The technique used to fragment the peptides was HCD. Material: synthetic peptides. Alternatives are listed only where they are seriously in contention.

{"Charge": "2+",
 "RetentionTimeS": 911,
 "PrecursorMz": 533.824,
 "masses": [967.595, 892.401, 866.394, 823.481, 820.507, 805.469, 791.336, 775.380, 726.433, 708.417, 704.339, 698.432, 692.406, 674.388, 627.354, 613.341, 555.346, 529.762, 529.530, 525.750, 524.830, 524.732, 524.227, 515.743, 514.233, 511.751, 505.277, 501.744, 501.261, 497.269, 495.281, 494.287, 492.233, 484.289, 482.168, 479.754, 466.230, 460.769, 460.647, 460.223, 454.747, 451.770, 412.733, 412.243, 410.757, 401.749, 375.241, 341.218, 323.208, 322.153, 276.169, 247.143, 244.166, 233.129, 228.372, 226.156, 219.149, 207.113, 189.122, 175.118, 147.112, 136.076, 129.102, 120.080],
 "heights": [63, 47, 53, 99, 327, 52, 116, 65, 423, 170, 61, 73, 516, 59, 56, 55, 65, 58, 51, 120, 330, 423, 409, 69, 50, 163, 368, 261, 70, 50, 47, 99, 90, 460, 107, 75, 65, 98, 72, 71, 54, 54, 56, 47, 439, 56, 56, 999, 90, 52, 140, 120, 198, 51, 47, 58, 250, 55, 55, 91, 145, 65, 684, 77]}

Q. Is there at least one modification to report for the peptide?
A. Negative.

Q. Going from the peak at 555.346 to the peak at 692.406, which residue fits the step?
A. The gap is 137.060, which matches histidine (H), residue mass 137.059.

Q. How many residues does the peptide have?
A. Residues: 9.

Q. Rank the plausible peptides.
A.
1. VFKHTLPPK	99%

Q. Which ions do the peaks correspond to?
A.
* 147.112 = y1
* 244.166 = y2
* 341.218 = y3
* 555.346 = y5
* 692.406 = y6
* 820.507 = y7
* 410.757 = y7²⁺
* 484.289 = y8²⁺
* 247.143 = b2
* 375.241 = b3
* 613.341 = b5
* 726.433 = b6
* 823.481 = b7
* 412.243 = b7²⁺
* 460.769 = b8²⁺
* 129.102 = y1-H2O
* 226.156 = y2-H2O
* 323.208 = y3-H2O
* 674.388 = y6-H2O
* 401.749 = y7-H2O²⁺
* 494.287 = b4-H2O
* 708.417 = b6-H2O
* 805.469 = b7-H2O
* 451.770 = b8-H2O²⁺
* 219.149 = a2
* 698.432 = a6
* 276.169 = FK internal
* 120.080 = immonium F

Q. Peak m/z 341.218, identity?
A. The signal at m/z 341.218 corresponds to y3, namely the last 3 residues (PPK), charge 1+.